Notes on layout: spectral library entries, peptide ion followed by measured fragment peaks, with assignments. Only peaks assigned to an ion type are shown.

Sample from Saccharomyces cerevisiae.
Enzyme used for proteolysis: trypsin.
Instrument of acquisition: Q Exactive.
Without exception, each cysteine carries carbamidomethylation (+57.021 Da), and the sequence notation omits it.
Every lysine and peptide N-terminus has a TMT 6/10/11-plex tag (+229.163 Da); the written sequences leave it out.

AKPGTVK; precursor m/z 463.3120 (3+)
230.171	100	intact tag
273.213	9	a1+
301.208	15	b1+
329.737	14	b2++
376.276	31	y1+
406.774	4	b4++
457.297	10	b5++
475.345	8	y2+
506.833	4	b6++
544.366	13	y6++
576.395	5	y3+
615.404	37	y4-H2O+
633.414	9	y4+
658.466	6	b2+
712.459	4	y5-H2O+
730.467	59	y5+
Estimated probability: 99%

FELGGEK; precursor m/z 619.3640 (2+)
120.081	8	imm F
230.171	100	intact tag
349.245	6	a1+
376.277	36	y1+
377.240	12	b1+
478.288	6	a2+
505.320	4	y2+
506.283	16	b2+
562.339	6	y3+
591.370	8	a3+
676.391	4	b4+
732.447	9	y5+
733.410	4	b5+
834.459	3	a6+
861.493	6	y6+
862.453	4	b6+
Estimated probability: 95%

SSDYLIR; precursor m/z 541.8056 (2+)
112.087	6	imm R-NH3
136.076	27	imm Y
157.109	2	y1-H2O+
158.093	13	y1-NH3+
175.119	74	y1+
199.181	4	int. LI-CO
227.176	3	int. LI
230.171	52	intact tag
249.160	4	int. YL-CO
271.177	16	y2-NH3+
277.155	6	int. YL
279.098	3	int. DY
288.204	6	y2+
317.203	6	b1+
366.130	6	int. SDY
384.262	4	y3-NH3+
401.288	4	y3+
404.235	4	b2+
479.215	3	int. SDYL
519.262	100	b3+
547.324	3	y4-NH3+
564.351	58	y4+
654.331	13	a4+
679.376	4	y5+
682.326	77	b4+
766.411	7	y6+
767.415	19	a5+
795.410	41	b5+
880.499	2	a6+
908.501	4	b6+
Estimated probability: 99%